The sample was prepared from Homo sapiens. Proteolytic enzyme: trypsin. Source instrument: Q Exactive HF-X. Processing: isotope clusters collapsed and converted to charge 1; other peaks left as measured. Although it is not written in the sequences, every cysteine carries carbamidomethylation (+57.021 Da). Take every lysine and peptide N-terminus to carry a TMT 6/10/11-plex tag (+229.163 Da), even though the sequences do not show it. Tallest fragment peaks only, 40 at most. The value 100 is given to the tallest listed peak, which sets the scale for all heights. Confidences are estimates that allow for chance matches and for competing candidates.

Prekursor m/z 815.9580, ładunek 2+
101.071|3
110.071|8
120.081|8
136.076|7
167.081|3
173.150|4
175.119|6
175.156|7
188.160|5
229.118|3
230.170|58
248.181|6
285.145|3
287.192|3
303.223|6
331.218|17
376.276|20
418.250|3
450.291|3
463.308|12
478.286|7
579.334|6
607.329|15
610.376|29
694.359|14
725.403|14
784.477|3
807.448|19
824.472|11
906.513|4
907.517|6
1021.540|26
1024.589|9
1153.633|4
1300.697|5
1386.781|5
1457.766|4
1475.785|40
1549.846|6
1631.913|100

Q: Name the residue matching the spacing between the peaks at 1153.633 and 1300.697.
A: The spacing of 147.064 matches phenylalanine (F), whose residue mass is 147.068.

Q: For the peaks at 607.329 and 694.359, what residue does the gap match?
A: The residue matching the gap of 87.030 is serine (S), residue mass 87.032.

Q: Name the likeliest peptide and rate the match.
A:
  TFESLVDFSK - high, 99%

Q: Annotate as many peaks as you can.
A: 120.081: immonium F | 230.170: cleaved tag | 303.223: a1 | 331.218: b1 | 376.276: y1 | 450.291: a2 | 463.308: y2 | 478.286: b2 | 579.334: a3 | 607.329: b3 | 610.376: y3 | 694.359: b4 | 725.403: y4 | 807.448: b5 | 824.472: y5 | 906.513: b6 | 1021.540: b7 | 1024.589: y7 | 1153.633: y8 | 1300.697: y9

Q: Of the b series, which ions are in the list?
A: b1, b2, b3, b4, b5, b6 and b7.

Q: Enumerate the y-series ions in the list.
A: y1, y2, y3, y4, y5, y7, y8 and y9.

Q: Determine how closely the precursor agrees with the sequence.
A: The theoretical value, m/z 815.9583, yields a relative error of -0.3 ppm.

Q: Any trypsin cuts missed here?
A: No, none.